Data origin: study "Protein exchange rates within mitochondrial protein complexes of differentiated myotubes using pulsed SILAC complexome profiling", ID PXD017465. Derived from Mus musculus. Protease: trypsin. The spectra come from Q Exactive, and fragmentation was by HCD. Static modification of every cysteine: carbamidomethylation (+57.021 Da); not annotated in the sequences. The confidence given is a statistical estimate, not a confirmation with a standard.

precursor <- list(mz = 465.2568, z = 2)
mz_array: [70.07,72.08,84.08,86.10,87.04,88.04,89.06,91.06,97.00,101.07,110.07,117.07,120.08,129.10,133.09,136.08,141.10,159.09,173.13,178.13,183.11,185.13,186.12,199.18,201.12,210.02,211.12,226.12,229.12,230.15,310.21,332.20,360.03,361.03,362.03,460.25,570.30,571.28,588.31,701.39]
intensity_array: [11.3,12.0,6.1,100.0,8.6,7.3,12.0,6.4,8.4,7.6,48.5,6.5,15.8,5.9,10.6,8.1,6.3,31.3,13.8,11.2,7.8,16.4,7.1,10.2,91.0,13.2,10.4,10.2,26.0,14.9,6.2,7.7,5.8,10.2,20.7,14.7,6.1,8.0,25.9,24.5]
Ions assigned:
y1: 185.13
y2: 332.20
y3: 460.25
y4: 588.31
y5: 701.39
b2: 229.12
y4-H2O: 570.30
y4-NH3: 571.28
a1: 88.04
a2: 201.12
Imm-L/I: 86.10
Imm-Q: 101.07
Imm-F: 120.08
Rank 1: DLLQQFR(+10.01) (99%)
Modified residues: a heavy SILAC label on R7 | Formula: C35[13C]6H66N8[15N]4O12 | Calculated mass: 928.5006 Da | Error: -1.7 ppm | Explained intensity: 52% | Species: Mus musculus | Observed mass: 928.499 Da